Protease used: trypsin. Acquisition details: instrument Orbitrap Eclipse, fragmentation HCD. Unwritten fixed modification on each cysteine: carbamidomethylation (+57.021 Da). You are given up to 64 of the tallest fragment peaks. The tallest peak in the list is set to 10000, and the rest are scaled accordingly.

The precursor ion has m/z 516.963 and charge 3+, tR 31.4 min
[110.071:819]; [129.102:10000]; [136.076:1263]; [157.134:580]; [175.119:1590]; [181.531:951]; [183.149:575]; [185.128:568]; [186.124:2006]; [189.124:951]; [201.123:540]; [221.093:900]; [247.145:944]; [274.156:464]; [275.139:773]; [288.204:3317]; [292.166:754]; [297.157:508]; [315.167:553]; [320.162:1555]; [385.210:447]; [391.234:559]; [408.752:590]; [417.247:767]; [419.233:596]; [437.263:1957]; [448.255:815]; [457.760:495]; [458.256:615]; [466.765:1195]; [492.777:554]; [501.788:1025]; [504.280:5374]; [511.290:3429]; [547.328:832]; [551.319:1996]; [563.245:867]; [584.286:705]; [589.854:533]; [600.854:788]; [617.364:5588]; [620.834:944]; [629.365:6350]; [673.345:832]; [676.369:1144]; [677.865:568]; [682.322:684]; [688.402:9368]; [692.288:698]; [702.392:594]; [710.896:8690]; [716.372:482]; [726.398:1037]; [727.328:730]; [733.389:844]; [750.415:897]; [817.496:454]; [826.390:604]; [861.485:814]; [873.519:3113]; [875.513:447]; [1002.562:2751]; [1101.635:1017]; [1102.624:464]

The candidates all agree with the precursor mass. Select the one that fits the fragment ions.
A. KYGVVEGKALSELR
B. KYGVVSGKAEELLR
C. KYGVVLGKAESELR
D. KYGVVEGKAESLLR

A fits best. Count of matched b and y ions: 23 for A, 12 for B, 14 for C and 21 for D.

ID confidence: confident
Assigned peaks:
175.12,y1
288.20,y2
417.25,y3
504.28,y4
617.36,y5
688.40,y6
408.75,y7(2+)
873.52,y8
437.26,y8(2+)
1002.56,y9
501.79,y9(2+)
1101.64,y10
551.32,y10(2+)
600.85,y11(2+)
629.37,y12(2+)
710.90,y13(2+)
292.17,b2
448.26,b4
547.33,b5
676.37,b6
733.39,b7
861.49,b8
466.77,b9(2+)
492.78,y9-H2O(2+)
274.16,b2-H2O
275.14,b2-NH3
457.76,b9-H2O(2+)
458.26,b9-NH3(2+)
511.29,prec-NH3(3+)
157.13,internal AL-CO
185.13,internal AL
186.12,internal GK
201.12,internal LS
221.09,internal YG
297.16,internal EGK-H2O
315.17,internal EGK
320.16,internal YGV
385.21,internal GVVE
419.23,internal YGVV
136.08,Imm-Y